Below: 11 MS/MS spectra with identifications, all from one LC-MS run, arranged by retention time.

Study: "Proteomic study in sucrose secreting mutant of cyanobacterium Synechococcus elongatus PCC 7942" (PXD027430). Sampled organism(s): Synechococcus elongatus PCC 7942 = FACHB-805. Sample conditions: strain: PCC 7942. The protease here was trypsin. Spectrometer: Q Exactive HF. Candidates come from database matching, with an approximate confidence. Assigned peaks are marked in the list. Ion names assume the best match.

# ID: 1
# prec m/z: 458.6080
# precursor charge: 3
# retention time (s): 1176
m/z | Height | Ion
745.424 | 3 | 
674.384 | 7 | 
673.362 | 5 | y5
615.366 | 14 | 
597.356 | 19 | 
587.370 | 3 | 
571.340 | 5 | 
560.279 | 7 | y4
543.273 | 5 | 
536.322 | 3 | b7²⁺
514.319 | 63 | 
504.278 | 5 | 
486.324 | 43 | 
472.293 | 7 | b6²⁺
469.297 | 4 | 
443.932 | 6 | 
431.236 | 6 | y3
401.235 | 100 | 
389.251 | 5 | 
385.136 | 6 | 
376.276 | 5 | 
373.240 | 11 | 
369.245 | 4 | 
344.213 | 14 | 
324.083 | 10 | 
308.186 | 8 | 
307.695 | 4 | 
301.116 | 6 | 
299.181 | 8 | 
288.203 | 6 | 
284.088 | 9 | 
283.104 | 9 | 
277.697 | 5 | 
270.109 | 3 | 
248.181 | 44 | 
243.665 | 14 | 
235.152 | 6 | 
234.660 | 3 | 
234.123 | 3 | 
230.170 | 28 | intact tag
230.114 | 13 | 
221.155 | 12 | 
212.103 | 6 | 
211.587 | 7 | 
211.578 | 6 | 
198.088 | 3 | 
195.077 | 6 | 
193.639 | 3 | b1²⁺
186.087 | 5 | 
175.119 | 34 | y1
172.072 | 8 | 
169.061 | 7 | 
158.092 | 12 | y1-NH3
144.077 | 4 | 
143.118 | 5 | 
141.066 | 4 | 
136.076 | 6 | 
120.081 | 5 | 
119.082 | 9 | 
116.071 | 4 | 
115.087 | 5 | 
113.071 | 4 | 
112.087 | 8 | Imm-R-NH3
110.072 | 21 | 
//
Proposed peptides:
#1 [TMT6plex]-RLTTLEQQR	90%
Calculated monoisotopic mass: 1372.7990 Da

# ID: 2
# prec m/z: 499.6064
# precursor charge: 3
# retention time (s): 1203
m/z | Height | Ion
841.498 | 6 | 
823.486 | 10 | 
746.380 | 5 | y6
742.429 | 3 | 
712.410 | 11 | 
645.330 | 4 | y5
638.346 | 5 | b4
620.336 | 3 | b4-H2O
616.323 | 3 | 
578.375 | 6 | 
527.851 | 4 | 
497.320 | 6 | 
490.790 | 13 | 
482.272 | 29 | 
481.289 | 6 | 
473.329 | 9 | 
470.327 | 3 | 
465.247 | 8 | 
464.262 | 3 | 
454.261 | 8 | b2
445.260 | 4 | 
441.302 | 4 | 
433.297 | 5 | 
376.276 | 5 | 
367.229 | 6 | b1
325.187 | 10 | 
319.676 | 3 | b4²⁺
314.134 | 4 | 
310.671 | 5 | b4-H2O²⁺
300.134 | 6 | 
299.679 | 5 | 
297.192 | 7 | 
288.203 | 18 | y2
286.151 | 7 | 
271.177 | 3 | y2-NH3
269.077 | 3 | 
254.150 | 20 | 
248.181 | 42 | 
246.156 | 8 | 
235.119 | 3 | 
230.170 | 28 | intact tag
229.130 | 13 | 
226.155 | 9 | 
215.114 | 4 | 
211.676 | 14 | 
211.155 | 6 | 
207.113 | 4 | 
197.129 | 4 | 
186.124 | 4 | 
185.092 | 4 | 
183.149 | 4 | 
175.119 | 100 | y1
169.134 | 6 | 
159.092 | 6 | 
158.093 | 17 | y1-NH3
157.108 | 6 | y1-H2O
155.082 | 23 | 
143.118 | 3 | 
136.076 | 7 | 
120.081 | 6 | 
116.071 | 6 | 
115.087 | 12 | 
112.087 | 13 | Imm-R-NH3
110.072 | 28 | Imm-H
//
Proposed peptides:
#1 [TMT6plex]-HSPSLTNQDLR	99%
Calculated monoisotopic mass: 1495.7946 Da

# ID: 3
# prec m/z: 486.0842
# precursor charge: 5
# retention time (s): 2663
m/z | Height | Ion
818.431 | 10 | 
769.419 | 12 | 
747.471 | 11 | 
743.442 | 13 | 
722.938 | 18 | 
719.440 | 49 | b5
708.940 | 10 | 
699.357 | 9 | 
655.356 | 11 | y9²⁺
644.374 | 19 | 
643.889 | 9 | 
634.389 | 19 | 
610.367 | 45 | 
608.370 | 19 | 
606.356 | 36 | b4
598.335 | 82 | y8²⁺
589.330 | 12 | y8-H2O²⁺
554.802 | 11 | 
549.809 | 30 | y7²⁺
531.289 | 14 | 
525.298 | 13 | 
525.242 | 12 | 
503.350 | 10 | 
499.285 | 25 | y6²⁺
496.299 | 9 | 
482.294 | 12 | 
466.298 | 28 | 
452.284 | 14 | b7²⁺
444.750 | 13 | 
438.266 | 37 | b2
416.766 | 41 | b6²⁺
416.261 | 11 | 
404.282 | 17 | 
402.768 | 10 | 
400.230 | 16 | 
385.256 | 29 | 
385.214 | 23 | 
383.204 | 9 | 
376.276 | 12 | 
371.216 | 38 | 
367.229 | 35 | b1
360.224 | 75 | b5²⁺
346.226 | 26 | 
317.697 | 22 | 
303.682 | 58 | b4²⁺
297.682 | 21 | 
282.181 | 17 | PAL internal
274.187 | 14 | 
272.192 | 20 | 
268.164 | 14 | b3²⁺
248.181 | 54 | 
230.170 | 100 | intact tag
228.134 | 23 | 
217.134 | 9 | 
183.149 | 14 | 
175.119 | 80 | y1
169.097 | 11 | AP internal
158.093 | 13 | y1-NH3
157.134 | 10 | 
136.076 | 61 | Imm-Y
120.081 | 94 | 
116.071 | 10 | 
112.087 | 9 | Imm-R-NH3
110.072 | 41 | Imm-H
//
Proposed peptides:
#1 [TMT6plex]-HAPALLALTNPTTNSYK[TMT6plex]R	99%
Calculated monoisotopic mass: 2425.3847 Da

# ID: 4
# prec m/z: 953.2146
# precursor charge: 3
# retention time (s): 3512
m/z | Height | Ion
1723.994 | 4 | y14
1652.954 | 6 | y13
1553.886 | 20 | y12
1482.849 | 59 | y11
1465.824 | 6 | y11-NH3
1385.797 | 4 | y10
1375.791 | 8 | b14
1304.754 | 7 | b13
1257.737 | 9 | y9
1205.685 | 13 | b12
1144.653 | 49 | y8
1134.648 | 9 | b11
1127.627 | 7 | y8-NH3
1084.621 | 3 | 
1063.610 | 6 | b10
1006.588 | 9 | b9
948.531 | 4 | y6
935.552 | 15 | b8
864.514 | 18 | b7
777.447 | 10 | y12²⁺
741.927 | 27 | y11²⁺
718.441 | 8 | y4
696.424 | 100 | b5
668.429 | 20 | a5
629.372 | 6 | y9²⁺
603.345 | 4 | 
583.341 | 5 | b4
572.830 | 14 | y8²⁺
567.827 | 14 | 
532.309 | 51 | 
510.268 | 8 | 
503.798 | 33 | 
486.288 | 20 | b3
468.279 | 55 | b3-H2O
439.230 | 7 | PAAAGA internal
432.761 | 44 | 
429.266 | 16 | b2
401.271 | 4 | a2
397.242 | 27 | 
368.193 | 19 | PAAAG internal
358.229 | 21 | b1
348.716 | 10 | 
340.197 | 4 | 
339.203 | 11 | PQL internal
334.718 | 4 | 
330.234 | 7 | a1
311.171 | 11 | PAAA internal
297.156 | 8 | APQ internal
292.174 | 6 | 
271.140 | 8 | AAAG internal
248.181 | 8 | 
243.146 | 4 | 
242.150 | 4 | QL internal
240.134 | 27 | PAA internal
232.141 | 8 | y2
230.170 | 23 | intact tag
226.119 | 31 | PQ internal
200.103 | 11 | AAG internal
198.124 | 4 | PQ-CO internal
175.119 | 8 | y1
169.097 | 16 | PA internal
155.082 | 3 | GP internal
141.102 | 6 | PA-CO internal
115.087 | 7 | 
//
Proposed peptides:
#1 [TMT6plex]-QAGPLPAAAGAAVAPQLPVTEK[TMT6plex]EGR	99%
Calculated monoisotopic mass: 2856.6227 Da

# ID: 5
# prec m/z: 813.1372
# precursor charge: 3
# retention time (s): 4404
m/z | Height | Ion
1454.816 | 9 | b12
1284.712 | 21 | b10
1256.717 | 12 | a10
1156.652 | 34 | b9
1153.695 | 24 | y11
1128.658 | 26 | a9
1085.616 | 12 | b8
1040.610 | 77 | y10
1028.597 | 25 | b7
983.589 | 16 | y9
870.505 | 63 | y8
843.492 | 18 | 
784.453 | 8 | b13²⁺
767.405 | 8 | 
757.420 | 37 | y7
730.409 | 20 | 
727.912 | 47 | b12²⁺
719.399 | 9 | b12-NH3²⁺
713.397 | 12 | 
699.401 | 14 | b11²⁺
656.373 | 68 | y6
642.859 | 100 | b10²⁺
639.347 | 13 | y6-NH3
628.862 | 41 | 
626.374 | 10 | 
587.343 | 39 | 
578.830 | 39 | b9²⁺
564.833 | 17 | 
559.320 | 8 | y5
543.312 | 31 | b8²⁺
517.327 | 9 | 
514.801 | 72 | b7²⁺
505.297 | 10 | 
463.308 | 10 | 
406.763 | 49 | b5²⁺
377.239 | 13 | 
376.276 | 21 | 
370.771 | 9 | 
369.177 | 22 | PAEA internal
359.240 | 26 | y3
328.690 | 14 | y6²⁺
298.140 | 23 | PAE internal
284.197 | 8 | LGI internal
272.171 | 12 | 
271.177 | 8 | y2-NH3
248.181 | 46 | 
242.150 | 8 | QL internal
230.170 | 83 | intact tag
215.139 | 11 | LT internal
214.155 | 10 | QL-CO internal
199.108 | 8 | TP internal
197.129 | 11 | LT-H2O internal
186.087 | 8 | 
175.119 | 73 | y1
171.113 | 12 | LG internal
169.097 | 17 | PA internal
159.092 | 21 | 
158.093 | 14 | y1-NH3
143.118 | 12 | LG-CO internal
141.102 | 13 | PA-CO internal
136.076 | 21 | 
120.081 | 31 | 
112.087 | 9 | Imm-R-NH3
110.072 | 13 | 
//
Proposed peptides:
#1 [TMT6plex]-IRVVDTDGAQLGILTPAEALR	99%
Calculated monoisotopic mass: 2436.3903 Da

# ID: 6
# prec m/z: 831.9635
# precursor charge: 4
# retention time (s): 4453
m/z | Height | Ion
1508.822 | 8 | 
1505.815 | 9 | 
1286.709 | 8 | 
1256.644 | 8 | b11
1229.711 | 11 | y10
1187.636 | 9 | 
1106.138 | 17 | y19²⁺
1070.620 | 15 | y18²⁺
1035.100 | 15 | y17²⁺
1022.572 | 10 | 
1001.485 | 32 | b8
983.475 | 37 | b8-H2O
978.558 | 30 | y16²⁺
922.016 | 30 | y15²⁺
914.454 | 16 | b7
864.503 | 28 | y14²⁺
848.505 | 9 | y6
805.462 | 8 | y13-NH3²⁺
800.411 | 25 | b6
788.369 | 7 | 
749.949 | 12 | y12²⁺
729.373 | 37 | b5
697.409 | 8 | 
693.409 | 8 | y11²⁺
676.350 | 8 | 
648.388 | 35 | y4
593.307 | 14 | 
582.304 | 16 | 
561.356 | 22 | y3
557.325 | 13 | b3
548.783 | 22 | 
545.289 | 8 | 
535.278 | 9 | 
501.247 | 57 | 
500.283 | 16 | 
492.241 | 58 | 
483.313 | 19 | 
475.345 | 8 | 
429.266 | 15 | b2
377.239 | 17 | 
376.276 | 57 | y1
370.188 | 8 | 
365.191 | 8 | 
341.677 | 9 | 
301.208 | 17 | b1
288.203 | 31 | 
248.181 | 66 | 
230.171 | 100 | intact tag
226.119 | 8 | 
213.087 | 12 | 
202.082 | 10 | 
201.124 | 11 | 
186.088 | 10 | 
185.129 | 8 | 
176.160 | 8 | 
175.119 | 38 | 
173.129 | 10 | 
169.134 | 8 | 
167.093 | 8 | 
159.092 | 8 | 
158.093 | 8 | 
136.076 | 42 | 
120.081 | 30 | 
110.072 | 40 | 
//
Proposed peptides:
#1 [TMT6plex]-AQQGDANSIAALLDTQLRPQGVTVSGQK[TMT6plex]	99%
Calculated monoisotopic mass: 3323.8203 Da

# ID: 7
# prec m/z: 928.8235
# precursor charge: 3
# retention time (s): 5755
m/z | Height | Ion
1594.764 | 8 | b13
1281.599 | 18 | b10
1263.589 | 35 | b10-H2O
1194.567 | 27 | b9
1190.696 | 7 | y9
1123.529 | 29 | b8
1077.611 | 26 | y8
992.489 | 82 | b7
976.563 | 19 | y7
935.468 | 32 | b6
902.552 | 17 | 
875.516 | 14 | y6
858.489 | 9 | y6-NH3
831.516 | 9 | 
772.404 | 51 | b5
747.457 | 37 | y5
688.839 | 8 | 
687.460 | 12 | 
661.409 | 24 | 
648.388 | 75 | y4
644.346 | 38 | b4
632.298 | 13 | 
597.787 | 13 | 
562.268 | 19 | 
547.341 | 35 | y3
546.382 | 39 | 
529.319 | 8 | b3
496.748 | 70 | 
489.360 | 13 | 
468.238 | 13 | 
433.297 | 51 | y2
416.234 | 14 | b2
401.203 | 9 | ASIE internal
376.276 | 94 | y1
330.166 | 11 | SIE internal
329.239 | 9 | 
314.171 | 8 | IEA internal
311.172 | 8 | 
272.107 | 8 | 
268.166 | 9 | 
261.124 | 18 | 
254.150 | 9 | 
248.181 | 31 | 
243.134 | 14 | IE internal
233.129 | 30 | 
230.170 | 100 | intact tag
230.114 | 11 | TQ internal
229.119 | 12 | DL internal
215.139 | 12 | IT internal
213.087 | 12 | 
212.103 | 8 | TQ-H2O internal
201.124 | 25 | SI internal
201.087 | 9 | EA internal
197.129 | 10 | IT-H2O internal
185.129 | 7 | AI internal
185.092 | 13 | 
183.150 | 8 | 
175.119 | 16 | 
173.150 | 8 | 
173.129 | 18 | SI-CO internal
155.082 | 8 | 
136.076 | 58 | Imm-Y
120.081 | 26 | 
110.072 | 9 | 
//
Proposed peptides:
#1 [TMT6plex]-ADLDQYGMASIEAITTQVTNGK[TMT6plex]	99%
Calculated monoisotopic mass: 2783.4417 Da

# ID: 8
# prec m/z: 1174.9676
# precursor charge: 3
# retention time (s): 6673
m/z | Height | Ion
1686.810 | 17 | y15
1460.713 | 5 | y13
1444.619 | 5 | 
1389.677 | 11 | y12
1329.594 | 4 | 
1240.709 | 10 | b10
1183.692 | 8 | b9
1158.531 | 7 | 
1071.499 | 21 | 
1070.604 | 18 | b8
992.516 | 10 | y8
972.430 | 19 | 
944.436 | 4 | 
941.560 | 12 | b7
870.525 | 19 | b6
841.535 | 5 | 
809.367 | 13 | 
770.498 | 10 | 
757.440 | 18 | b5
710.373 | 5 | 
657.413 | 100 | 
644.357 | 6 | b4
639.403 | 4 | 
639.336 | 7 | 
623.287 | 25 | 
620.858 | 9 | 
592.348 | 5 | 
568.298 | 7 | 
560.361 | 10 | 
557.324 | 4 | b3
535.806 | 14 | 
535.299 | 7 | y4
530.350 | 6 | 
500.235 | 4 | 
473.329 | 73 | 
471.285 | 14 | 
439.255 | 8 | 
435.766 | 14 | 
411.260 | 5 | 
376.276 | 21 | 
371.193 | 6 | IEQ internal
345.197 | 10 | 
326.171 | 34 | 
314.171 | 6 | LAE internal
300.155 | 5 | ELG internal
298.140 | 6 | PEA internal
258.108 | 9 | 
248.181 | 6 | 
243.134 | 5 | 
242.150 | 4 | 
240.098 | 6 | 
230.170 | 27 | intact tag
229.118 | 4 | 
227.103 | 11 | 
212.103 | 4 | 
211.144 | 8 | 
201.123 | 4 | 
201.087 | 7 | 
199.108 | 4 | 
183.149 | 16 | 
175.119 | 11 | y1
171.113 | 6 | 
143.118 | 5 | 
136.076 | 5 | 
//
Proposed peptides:
#1 [TMT6plex]-AQQSLLAELGIEQILPEAPNADNTLENFVR	90%
Calculated monoisotopic mass: 3521.8569 Da

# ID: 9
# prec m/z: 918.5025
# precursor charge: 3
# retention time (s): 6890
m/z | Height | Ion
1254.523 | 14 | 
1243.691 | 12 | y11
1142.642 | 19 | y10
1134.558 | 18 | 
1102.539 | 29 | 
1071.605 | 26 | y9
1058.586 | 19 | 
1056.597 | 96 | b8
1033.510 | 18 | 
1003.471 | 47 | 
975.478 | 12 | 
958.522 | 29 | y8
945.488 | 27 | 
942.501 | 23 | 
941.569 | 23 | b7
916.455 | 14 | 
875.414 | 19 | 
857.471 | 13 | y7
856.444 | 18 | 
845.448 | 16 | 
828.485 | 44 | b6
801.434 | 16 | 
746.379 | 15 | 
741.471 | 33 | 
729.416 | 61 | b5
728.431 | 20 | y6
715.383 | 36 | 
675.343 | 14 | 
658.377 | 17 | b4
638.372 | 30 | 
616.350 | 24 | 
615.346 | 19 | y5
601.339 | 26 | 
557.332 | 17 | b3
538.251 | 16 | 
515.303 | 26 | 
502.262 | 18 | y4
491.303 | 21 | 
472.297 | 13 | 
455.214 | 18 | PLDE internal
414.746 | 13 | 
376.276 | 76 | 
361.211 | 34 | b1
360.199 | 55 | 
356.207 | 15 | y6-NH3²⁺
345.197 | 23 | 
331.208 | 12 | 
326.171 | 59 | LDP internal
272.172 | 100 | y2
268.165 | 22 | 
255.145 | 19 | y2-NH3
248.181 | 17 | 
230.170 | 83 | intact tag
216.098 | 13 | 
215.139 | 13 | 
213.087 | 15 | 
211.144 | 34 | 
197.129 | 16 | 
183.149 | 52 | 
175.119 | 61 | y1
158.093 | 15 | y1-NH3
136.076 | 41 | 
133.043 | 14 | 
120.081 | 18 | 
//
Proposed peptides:
#1 [TMT6plex]-MPVTAVLDPLDETALTEILTEPR	99%
Calculated monoisotopic mass: 2752.4771 Da
Likely interfering peptide: [TMT6plex]-ELEGGC[Carbamidomethyl]QVPIGVNTAIADGTLTLTGMVASLDGQR (4+, m/z 918.98): y3 360.199, b2 472.297, b3 601.339, y6 675.343, b5 715.383, y7 746.379, y8 845.448, b6 875.414, b7 1003.471, y10 1033.510, b8 1102.539, y11 1134.558

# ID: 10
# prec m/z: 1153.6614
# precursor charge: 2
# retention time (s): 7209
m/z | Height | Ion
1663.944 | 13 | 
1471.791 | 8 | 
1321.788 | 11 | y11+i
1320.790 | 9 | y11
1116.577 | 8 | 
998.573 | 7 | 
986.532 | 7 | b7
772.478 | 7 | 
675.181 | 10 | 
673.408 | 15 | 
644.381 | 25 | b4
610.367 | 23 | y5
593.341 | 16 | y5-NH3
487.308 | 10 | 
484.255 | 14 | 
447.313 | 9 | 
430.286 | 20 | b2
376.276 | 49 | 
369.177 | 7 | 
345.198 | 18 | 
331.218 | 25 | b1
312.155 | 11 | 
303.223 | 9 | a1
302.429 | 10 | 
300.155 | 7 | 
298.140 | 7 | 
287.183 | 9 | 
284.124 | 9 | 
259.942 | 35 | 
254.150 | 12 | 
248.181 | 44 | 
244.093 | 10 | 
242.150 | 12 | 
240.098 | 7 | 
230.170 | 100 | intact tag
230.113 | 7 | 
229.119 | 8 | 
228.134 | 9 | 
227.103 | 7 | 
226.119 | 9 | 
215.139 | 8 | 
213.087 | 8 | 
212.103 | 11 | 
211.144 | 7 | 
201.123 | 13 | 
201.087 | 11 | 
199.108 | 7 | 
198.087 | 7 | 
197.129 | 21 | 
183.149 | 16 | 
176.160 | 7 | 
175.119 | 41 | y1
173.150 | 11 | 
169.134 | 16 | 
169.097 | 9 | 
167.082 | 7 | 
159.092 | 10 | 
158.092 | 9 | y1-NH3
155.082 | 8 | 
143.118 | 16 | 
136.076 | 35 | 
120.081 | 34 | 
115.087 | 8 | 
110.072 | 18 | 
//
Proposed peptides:
#1 [TMT6plex]-TVVDNLDELLEILPPQLR	90%
Calculated monoisotopic mass: 2305.3096 Da

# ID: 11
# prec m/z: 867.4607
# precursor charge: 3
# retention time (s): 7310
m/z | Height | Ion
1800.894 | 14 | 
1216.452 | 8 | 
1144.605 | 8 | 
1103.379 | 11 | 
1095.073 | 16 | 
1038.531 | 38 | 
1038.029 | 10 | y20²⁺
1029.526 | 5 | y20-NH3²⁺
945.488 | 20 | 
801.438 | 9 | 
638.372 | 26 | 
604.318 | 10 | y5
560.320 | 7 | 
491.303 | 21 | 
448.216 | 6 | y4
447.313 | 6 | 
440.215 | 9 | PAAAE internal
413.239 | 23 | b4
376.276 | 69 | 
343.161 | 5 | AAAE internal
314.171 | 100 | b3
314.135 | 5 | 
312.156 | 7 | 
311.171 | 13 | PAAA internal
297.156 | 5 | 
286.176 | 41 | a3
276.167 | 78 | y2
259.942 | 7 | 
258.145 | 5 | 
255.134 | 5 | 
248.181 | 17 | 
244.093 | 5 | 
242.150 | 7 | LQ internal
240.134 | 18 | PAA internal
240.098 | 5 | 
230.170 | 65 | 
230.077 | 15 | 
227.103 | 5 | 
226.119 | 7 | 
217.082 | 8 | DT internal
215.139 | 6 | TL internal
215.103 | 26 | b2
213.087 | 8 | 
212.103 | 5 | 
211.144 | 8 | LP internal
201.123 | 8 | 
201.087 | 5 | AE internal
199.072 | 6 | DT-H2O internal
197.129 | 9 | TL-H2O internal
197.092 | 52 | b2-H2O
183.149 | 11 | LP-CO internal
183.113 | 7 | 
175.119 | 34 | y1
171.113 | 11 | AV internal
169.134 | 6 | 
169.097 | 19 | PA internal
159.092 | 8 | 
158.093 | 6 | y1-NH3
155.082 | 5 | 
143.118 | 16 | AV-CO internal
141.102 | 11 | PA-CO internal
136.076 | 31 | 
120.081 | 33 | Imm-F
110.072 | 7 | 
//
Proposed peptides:
#1 [Acetyl]-TAVVLPAAAETLAALQATFDRGDTR	90%
Calculated monoisotopic mass: 2599.3606 Da